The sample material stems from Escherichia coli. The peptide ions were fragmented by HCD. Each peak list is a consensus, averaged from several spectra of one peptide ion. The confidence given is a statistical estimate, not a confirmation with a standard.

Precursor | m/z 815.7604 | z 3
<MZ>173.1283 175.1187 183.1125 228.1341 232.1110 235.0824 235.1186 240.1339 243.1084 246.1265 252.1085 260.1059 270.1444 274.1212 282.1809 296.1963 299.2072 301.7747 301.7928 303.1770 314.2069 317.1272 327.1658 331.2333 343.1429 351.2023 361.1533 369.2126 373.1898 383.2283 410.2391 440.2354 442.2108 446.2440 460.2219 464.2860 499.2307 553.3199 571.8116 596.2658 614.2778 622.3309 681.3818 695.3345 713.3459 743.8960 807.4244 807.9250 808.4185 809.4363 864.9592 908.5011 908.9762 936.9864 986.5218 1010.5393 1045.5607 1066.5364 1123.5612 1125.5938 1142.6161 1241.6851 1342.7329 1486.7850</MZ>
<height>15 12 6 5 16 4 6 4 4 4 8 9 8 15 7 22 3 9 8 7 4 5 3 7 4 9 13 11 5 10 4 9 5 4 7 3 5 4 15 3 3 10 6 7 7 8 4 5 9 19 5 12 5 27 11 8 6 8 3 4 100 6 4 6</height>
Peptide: ISLC(cam)VGSLEGSTVPHVQQLHQR
Estimated probability: 0.99
Next best: none close
Formula: C104H173N33O33S | Calculated monoisotopic mass: 2444.2594 Da | Intensity explained: 71% | Backbone bonds with an ion: 17 of 21 | Stretches of unproven order: I1-L3, G6-S7, G10-S11
Annotated peaks:
  175.12 y1 +R
  303.18 y2 +Q
  440.24 y3 +H
  553.32 y4 +L
  681.38 y5 +Q
  809.44 y6 +Q
  908.50 y7 +V
  1045.56 y8 +H
  1142.62 y9 +P
  571.81 y9²⁺
  1241.69 y10 +V
  1342.73 y11 +T
  1486.79 y13 +GS
  743.90 y13²⁺
  808.42 y14²⁺ +E
  864.96 y15²⁺ +L
  936.99 y17²⁺ +GS
  986.52 y18²⁺ +V
  1066.54 y19²⁺ +C(cam)
  314.21 b3 +ISL
  446.24 y7-NH3²⁺
  1125.59 y9-NH3
  183.11 b2-H2O
  296.20 b3-H2O
  173.13 a2
  228.13 VQ internal
  232.11 C(cam)V-CO internal
  235.12 PH internal
  246.13 LC(cam)-CO internal
  260.11 C(cam)V internal
  274.12 LC(cam) internal
  317.13 C(cam)VG internal
  343.14 SLC(cam)-H2O internal
  361.15 SLC(cam) internal
  373.19 LC(cam)V internal
  460.22 SLC(cam)V internal